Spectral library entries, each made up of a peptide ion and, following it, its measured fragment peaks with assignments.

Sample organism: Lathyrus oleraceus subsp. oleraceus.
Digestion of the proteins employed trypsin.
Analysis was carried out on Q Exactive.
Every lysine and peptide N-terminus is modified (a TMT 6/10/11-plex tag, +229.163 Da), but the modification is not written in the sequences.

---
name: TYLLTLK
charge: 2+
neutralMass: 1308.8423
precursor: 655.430
mz: [110.071,120.081,136.076,173.150,175.119,175.156,186.153,188.160,230.170,248.181,249.160,253.245,255.252,257.264,259.197,259.265,265.119,273.212,277.155,287.192,301.207,303.223,304.128,310.213,313.207,331.218,351.312,359.249,376.275,378.203,390.238,435.290,441.311,448.277,450.256,466.286,473.277,476.270,489.360,493.301,494.281,543.334,572.396,579.370,590.407,607.365,633.414,692.455,703.491,720.449,777.470,803.488,816.575,821.497,916.572,934.584,952.585,979.642,1080.688,1151.722,1152.723,1154.731,1291.837,1309.851]
intensity: [2,2,5,9,1,3,4,6,63,3,3,100,94,80,2,67,2,1,4,7,3,12,1,2,2,30,6,2,30,1,1,2,2,1,3,12,2,5,17,1,42,1,1,13,24,42,2,4,17,21,6,9,8,19,2,2,2,9,3,4,14,17,4,46]
assignment: [null,null,"imm. Y",null,null,null,null,null,"cleaved tag",null,null,null,null,null,null,null,null,null,null,null,null,"a1",null,null,null,"b1",null,"y1-NH3","y1",null,"int. YLL",null,null,null,null,"a2",null,"b2-H2O","y2",null,"b2",null,"y3-H2O","a3","y3","b3",null,"a4","y4","b4",null,"b5-H2O","y5","b5","b6-H2O","b6",null,"y6",null,null,null,null,null,"p"]
How sure: 99%

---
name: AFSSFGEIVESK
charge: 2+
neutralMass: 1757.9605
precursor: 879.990
mz: [110.072,120.081,136.076,173.150,175.119,175.156,186.153,187.071,188.160,229.167,230.170,235.108,248.181,253.247,255.254,259.267,273.212,301.207,304.129,334.139,344.213,351.311,376.275,420.280,448.275,463.308,490.195,507.312,517.298,535.308,574.338,592.351,594.345,604.326,619.340,622.340,691.418,741.413,751.400,767.410,769.408,804.503,826.430,871.482,927.478,933.543,937.459,955.473,990.567,992.393,1040.562,1067.568,1068.559,1137.639,1167.625,1224.663,1296.674,1311.699,1458.766,1529.805,1601.841,1604.852,1758.968,1783.613]
intensity: [7,9,2,5,3,2,5,2,7,3,77,3,2,100,88,81,19,33,2,3,2,4,16,10,17,27,2,5,2,15,3,16,6,4,2,13,13,6,3,2,5,8,11,2,13,2,2,34,8,2,4,2,16,2,6,2,2,3,3,2,12,2,20,2]
assignment: [null,"imm. F",null,null,null,null,null,null,null,null,"cleaved tag",null,null,null,null,null,"a1","b1",null,"int. FGE",null,null,"y1","a2","b2","y2",null,"a3","b3-H2O","b3","y3-H2O","y3","a4","b4-H2O",null,"b4","y4","a5","b5-H2O",null,"b5","y5","b6","p-NH3 2+","a7","y6","b7-H2O","b7","y7",null,"a8",null,"b8","y8","b9","y9","b10","y10","y11",null,null,null,"p",null]
How sure: 99%

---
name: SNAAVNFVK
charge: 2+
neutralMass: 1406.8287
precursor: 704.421
mz: [110.072,120.081,136.076,173.150,175.119,186.088,186.153,188.160,214.119,221.161,230.170,234.124,248.181,253.247,255.250,257.125,257.258,259.266,262.118,273.212,289.208,317.202,331.256,334.229,351.312,359.213,361.188,376.275,403.249,413.235,431.245,432.224,443.307,474.288,475.345,485.333,502.283,528.299,545.324,555.307,573.319,622.412,644.394,672.389,719.429,736.453,758.436,786.430,810.495,835.524,905.505,906.571,916.477,933.499,977.603,978.176,1032.572,1176.835,1178.677,1235.704,1251.720,1252.717,1390.816,1407.837]
intensity: [3,4,1,6,2,1,7,3,1,1,52,2,6,100,73,1,36,26,1,2,5,10,1,2,2,1,1,25,5,2,17,1,2,12,13,1,22,1,9,1,39,8,6,20,2,13,2,25,2,7,5,2,1,14,2,1,4,2,2,3,2,11,5,32]
assignment: [null,"imm. F",null,null,null,null,null,null,null,null,"cleaved tag",null,null,null,null,"int. NAA",null,null,null,null,"a1","b1",null,null,null,null,"int. VNF","y1","a2","b2-H2O","b2","int. AVNF",null,"a3","y2",null,"b3",null,"a4","b4-H2O","b4","y3","a5","b5","y4-NH3","y4","a6","b6",null,"y5","a7",null,"b7-NH3","b7","y7",null,"b8",null,null,null,null,null,null,"p"]
How sure: 99%

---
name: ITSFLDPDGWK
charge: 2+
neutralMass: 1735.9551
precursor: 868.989
mz: [110.072,120.081,136.075,159.092,173.150,175.156,186.153,188.160,201.123,207.113,213.087,229.166,229.186,230.170,248.181,253.247,255.251,257.261,259.268,270.108,311.238,313.244,315.259,318.144,336.155,343.254,351.311,376.186,376.275,400.276,410.181,416.307,426.291,428.191,441.312,444.302,456.188,464.261,487.308,503.339,513.323,531.334,562.355,602.293,619.376,632.398,650.407,660.390,674.331,676.342,678.402,734.403,763.492,779.417,791.486,813.446,831.456,888.501,906.513,946.488,1118.596,1394.715,1582.851,1736.965]
intensity: [4,6,2,3,6,1,5,4,1,1,2,3,1,83,3,100,73,44,29,3,1,1,21,1,1,22,2,2,23,4,1,2,2,2,1,11,1,1,2,3,6,17,7,2,44,1,12,5,1,3,14,3,2,1,5,3,42,1,29,4,4,2,1,4]
assignment: [null,"imm. F",null,"imm. W",null,null,null,null,null,null,"int. DP",null,null,"cleaved tag",null,null,null,null,null,"int. PDG",null,null,"a1","int. TSF-H2O","int. TSF","b1",null,"int. FLD","y1",null,null,"a2","b2-H2O",null,null,"b2","int. PDGW",null,null,"a3","b3-H2O","b3","y2",null,"y3",null,"a4","b4-H2O",null,null,"b4","y4","a5",null,"b5","y5-H2O","y5","b6-H2O","b6","y6","b8","y10",null,"p"]
How sure: 99%

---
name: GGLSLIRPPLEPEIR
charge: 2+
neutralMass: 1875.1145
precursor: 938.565
mz: [112.087,115.087,156.113,158.093,175.119,227.103,230.170,253.249,255.256,257.262,259.268,271.177,287.192,288.203,301.208,308.196,316.219,340.187,344.213,414.291,429.303,437.240,457.297,497.273,501.323,514.299,544.330,629.420,657.414,663.337,668.426,712.532,770.497,781.476,787.524,811.535,853.481,860.514,881.585,884.577,898.606,909.054,909.571,926.603,933.507,950.530,1187.522,1187.670,1334.841,1362.833,1371.406,1560.926,1561.944,1588.942,1658.967,1660.983,1701.983,1703.978,1705.976,1816.097,1854.374,1854.676,1859.097,1876.122]
intensity: [5,3,4,7,33,7,21,39,35,29,24,6,3,55,4,3,3,5,6,4,7,13,10,10,3,45,24,9,30,5,3,4,15,4,5,4,4,7,3,7,4,5,26,7,3,24,3,4,15,26,3,10,11,26,9,5,13,5,4,19,4,5,52,100]
assignment: ["imm. R-NH3",null,null,"y1-NH3","y1","int. EP","cleaved tag",null,null,null,null,"y2-NH3","b1","y2",null,"int. PPL","a2","int. PLE","b2",null,"a3","int. PPLE","b3","y4-NH3",null,"y4","b4","a5","b5","int. PPLEPE",null,null,"b6",null,null,null,"y7",null,null,null,"a7",null,"b7-NH3","b7","y8-NH3","y8",null,null,"a11","b11",null,null,null,null,null,null,null,null,null,null,null,null,null,"p"]
How sure: 99%

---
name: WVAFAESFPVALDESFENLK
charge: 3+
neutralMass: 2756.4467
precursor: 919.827
mz: [110.071,120.081,136.076,169.134,175.119,181.061,197.129,199.072,201.123,207.113,217.134,229.118,230.170,245.077,245.128,253.247,255.255,257.261,259.265,268.166,270.108,277.119,343.254,376.275,388.253,393.233,402.734,416.249,487.323,489.359,496.277,501.766,515.318,529.316,586.355,603.403,618.345,660.360,676.351,686.391,705.427,732.442,733.423,798.540,799.477,804.460,807.424,905.503,912.567,933.505,966.544,974.524,1002.524,1020.537,1095.590,1149.591,1167.606,1210.621,1281.403,1615.092,2078.262,2090.884,2218.256,2245.686]
intensity: [6,100,6,33,12,6,30,6,7,9,8,6,73,6,5,73,62,33,30,26,12,10,5,67,6,6,9,25,8,25,6,8,42,20,69,31,7,7,6,12,11,16,63,5,15,59,27,6,7,31,7,6,58,41,7,38,11,13,5,6,7,6,8,7]
assignment: [null,"imm. F",null,"int. PV-CO",null,null,"int. PV",null,"int. LD-CO",null,"int. FP-CO","int. LD","cleaved tag","int. DE","int. FP",null,null,null,null,"int. PVA",null,"int. FE",null,"y1","a1",null,null,"b1","a2","y2","int. PVALD",null,"b2",null,"b3","y3",null,null,null,null,"a4","y4","b4",null,null,"b5",null,"a6",null,"b6","y6",null,"b7-H2O","b7","y7","b8-H2O","b8","y8",null,null,null,null,null,null]
How sure: 99%